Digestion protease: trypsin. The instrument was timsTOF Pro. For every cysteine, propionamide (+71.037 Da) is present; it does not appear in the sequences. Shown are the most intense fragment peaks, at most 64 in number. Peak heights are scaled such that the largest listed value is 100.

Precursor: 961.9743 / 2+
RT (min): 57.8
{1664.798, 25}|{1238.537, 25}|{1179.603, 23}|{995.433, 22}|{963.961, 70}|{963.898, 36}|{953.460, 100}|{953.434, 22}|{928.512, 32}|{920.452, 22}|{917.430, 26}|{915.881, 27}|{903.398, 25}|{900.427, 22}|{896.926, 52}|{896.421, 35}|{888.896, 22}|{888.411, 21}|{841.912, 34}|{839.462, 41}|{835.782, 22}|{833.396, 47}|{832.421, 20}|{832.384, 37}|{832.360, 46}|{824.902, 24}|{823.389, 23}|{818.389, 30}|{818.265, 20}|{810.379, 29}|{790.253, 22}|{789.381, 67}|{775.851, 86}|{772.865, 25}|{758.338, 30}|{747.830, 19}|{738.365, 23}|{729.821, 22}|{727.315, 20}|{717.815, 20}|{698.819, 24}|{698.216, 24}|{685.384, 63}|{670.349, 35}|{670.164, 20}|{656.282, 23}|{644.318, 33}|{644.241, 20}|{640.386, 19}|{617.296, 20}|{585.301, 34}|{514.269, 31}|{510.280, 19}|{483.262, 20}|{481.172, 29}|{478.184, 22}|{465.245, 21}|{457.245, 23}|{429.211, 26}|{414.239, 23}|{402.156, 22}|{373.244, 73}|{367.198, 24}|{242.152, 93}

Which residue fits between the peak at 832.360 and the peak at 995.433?
gap=163.073; residue=tyrosine (Y); residue mass=163.063

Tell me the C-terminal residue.
It is leucine or isoleucine (L/I).

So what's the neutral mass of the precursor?
From (m/z − 1.00728) × 2 we get 1921.934 Da.

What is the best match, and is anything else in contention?
LQTASDESYKDPTNIQL (confidence 99%)

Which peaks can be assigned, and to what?
953.460: parent-NH3++; 242.152: b2; 775.851: b14++; 373.244: y3; 685.384: y6; 896.926: y16-NH3++; 832.360: b8; 832.384: b15++; 896.421: b16++; 928.512: y8; 1238.537: b11; 1664.798: y15-NH3; 823.389: b15-H2O++; 414.239: b4; 995.433: b9; 727.315: b7-H2O; 483.262: b5-H2O

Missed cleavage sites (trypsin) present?
Yes; the enzyme missed 1, after K10.

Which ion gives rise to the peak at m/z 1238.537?
The ion b11 gives the peak at m/z 1238.537; it corresponds to the first 11 residues (LQTASDESYKD), charge 1+.